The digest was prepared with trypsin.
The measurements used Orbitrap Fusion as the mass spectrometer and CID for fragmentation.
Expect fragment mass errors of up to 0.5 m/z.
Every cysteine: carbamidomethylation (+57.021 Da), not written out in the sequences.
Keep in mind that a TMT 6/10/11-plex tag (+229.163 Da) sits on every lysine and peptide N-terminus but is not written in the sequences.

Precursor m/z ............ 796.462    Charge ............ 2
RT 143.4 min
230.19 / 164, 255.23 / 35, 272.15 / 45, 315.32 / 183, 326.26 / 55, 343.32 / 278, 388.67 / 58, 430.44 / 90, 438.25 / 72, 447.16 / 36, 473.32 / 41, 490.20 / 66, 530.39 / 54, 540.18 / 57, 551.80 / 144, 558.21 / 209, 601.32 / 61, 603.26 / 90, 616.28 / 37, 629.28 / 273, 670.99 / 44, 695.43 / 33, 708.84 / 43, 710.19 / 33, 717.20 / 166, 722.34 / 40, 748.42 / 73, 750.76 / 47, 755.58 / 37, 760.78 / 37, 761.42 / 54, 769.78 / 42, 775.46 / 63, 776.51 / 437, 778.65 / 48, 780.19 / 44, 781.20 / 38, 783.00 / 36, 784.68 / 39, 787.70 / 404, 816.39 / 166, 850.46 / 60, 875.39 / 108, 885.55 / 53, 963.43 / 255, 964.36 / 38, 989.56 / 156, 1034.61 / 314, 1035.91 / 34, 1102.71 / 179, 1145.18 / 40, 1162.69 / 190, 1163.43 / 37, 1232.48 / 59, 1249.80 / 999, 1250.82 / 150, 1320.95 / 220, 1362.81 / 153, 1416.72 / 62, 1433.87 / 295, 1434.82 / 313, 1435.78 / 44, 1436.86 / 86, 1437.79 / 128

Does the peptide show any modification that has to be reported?
No, nothing to report.

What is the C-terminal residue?
Arginine [R].

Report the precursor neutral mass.
It comes to 1590.909 Da, via (m/z − 1.00728) × 2.

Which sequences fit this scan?
ISQAFVNLFAPR
Assignment confidence: 99%
Other candidates: none

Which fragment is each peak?
255.23 = y2-NH3, 272.15 = y2, 315.32 = a1, 326.26 = y3-NH3, 343.32 = b1 or y3, 430.44 = b2, 473.32 = y4-NH3, 490.20 = y4, 530.39 = a3, 558.21 = b3, 601.32 = a4, 603.26 = y5, 629.28 = b4, 717.20 = y6, 748.42 = a5, 776.51 = b5, 787.70 = precursor-H2O(2+), 816.39 = y7, 875.39 = b6, 963.43 = y8, 964.36 = y8 iso1, 989.56 = b7, 1034.61 = y9, 1102.71 = b8, 1162.69 = y10, 1249.80 = y11 or b9, 1320.95 = b10

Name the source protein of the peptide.
Trehalose-phosphatase TPS2 (PAPYR_8260, A0ABQ8UB41), residues 193 to 204.